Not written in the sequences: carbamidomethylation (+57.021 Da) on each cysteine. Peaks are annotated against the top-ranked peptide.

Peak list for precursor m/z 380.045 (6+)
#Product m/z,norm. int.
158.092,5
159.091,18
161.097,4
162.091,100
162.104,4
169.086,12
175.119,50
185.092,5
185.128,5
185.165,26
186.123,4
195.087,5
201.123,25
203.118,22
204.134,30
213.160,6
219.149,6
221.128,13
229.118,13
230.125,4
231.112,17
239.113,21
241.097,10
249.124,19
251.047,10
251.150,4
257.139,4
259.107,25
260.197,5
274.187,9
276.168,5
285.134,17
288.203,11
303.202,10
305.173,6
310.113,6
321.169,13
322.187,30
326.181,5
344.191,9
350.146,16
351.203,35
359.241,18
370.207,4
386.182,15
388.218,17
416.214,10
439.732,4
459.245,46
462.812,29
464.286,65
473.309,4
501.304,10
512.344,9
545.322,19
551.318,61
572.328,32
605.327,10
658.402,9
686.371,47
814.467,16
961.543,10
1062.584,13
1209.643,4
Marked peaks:
y(1) +R	175.12
y(2) +F	322.19
y(3) +H	459.25
y(3)^2	230.13
y(4) +L	572.33
y(5) +N	686.37
y(6) +K	814.47
y(7) +F	961.54
y(8) +T	1062.58
y(9) +F	1209.64
y(9)^2	605.33
y(1)-17	158.09
int(THF)	386.18
int(KTTG)	388.22
Putative peptide: VKTTGIVETHFTFKNLHFR (firm)
Modified residues: none
Formula: C106H163N29O27
Theoretical neutral mass: 2274.2273 Da
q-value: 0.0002
Protein match: Guanine nucleotide-binding protein G(o) subunit alpha (Gnao1, P18872)
Species: Mus musculus
Neutral mass: 2274.226 Da

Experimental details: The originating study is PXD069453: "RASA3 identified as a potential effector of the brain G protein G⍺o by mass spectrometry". Sample origin: Mus musculus. Sample conditions: material: whole brain lysate immunoprecipitate; treatment: anti-Gαo IP, GDP; dose: 100 µM nucleotide; extract: gel plug in-gel tryptic digest. Peptides were produced with trypsin as the protease. Data were collected with HCD fragmentation on Q Exactive Plus.